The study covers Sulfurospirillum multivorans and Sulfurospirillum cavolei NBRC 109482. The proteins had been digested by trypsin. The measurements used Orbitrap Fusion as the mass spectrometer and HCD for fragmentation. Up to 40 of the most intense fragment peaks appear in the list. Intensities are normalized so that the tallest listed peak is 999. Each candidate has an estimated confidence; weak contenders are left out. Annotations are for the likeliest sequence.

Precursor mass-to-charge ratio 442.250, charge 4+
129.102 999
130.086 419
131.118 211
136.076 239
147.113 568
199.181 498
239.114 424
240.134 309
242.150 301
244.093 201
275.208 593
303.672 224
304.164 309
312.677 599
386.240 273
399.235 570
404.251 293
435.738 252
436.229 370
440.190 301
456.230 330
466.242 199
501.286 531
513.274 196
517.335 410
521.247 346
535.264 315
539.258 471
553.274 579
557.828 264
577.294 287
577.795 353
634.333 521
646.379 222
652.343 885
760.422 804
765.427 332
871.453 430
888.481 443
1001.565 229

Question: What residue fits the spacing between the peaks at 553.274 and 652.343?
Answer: The spacing comes out at 99.069. That corresponds to valine (V), residue mass 99.068.

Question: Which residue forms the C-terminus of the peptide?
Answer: Residue: lysine (K).

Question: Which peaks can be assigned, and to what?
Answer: [(147.113, "y1"), (275.208, "y2"), (404.251, "y3"), (517.335, "y4"), (646.379, "y5"), (760.422, "y6"), (888.481, "y7"), (1001.565, "y8"), (501.286, "y8++"), (557.828, "y9++"), (466.242, "b4"), (553.274, "b5"), (652.343, "b6"), (765.427, "b7"), (129.102, "y1-H2O"), (130.086, "y1-NH3"), (386.240, "y3-H2O"), (871.453, "y7-NH3"), (435.738, "y7-H2O++"), (436.229, "y7-NH3++"), (535.264, "b5-H2O"), (634.333, "b6-H2O"), (239.114, "int TH"), (242.150, "int LQ"), (244.093, "int NE"), (440.190, "int THNS")]

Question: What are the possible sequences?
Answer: ITHNSVILQNEIEKK
P(correct): 0.99

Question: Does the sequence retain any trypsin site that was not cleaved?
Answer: Yes, 1; the enzyme did not cut after K14.

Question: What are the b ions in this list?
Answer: b4, b5, b6 and b7.

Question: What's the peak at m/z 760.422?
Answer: It is y6 at m/z 760.422: the last 6 residues (NEIEKK), charge 1+.

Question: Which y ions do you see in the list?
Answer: y1, y2, y3, y4, y5, y6, y7, y8 and y9.